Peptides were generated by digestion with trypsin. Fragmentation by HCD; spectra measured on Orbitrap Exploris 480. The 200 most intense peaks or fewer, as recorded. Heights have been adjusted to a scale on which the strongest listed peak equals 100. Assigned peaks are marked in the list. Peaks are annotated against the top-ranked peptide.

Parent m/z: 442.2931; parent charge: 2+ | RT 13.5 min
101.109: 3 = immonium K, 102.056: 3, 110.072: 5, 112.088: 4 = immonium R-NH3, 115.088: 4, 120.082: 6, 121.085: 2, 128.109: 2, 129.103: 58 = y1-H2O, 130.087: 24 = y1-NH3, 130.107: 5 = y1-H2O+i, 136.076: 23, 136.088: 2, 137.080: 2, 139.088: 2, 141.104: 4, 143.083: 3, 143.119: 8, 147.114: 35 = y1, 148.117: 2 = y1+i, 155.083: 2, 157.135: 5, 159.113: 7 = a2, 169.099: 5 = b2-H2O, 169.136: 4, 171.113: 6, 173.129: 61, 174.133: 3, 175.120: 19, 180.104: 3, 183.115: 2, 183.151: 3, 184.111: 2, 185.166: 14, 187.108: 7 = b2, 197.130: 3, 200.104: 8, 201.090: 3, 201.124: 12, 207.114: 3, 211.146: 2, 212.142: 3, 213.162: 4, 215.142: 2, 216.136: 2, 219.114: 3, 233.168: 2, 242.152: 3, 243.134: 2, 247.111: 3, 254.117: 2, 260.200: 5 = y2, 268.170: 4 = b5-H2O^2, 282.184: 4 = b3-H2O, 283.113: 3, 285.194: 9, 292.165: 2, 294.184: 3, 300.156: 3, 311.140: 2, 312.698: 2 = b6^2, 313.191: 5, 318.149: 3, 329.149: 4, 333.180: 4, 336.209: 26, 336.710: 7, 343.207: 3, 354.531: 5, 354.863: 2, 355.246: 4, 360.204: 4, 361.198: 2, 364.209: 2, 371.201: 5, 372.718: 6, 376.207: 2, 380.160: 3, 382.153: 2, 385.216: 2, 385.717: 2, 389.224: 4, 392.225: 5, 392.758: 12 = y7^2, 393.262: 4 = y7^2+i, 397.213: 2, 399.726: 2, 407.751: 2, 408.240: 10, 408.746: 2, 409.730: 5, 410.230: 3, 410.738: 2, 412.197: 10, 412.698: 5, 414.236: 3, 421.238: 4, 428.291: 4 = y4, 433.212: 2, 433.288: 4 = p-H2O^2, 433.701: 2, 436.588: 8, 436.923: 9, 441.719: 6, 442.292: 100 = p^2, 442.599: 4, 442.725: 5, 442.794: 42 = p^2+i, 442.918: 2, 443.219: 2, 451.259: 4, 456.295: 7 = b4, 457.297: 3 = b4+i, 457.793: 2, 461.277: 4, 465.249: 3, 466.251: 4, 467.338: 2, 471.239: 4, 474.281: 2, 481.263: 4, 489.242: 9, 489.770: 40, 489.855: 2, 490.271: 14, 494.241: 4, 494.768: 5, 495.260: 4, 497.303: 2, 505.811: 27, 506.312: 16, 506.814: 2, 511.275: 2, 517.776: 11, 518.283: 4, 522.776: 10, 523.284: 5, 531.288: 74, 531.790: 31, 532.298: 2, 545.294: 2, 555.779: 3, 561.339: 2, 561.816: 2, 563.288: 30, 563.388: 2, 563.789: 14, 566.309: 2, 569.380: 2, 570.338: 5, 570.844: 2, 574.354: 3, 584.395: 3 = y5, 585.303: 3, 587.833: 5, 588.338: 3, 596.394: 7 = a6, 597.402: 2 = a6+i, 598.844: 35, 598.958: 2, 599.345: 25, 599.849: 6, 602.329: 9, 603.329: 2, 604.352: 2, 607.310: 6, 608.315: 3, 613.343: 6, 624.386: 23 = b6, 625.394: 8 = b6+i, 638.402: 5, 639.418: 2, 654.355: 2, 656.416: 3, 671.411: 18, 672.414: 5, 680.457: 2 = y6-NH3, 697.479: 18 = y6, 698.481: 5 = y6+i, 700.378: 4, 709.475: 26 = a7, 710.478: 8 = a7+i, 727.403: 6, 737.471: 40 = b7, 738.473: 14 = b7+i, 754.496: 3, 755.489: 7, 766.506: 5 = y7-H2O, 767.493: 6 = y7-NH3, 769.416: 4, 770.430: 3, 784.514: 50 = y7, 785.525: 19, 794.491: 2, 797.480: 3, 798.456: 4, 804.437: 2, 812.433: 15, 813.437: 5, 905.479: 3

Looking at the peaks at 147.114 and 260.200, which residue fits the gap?
The gap amounts to 113.086; the matching residue is leucine or isoleucine (L/I) at residue mass 113.084.

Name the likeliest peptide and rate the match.
VSLRPALK 99%

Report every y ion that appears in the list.
y1, y2, y4, y5, y6 and y7.

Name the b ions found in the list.
b2, b4, b6 and b7.

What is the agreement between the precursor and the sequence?
Calculated m/z: 442.2898; error: +7.4 ppm.